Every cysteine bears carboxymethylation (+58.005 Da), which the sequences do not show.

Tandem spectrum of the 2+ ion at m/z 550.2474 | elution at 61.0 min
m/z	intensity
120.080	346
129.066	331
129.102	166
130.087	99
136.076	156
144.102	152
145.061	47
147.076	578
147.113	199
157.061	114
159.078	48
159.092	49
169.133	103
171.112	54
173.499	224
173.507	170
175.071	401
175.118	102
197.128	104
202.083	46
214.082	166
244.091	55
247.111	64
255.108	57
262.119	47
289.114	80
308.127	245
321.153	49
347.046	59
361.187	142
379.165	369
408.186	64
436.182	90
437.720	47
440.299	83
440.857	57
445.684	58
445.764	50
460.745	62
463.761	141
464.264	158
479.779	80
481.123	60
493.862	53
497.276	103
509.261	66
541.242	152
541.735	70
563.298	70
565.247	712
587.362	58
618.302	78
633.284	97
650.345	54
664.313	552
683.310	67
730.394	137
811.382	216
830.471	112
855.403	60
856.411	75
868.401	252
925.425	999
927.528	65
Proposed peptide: SSGGFVWACK
Assignment confidence: confident, 99%
Mods: only the fixed ones
Theoretical neutral mass: 1098.4804 Da
Error: -0.2 ppm
Bond coverage: 8 of 9
Precursor neutral mass: 1098.480 Da
Order not fixed by the main ion series: none
Annotation:
120.080  F immonium
129.102  y_1-H2O+
130.087  y_1-NH3+
145.061  internal-SG
147.076  a_2+
147.113  y_1+
157.061  b_2-H2O+
159.092  W immonium
175.071  b_2+
202.083  internal-SGG
214.082  b_3-H2O+
262.119  internal-GGF
289.114  b_4+
308.127  y_2+
361.187  internal-GGFV
379.165  y_3+
408.186  a_5+
436.182  b_5+
541.242  precursor-H2O++
541.735  precursor-NH3++
565.247  y_4+
664.313  y_5+
811.382  y_6+
868.401  y_7+
925.425  y_8+

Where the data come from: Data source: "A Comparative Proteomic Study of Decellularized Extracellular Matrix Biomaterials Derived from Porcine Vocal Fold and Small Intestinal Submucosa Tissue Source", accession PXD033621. The sample was sourced from Sus scrofa. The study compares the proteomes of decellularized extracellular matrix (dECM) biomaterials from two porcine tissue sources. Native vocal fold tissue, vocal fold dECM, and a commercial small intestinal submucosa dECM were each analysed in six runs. Protein cleavage by trypsin. Instrument of acquisition: Orbitrap Fusion.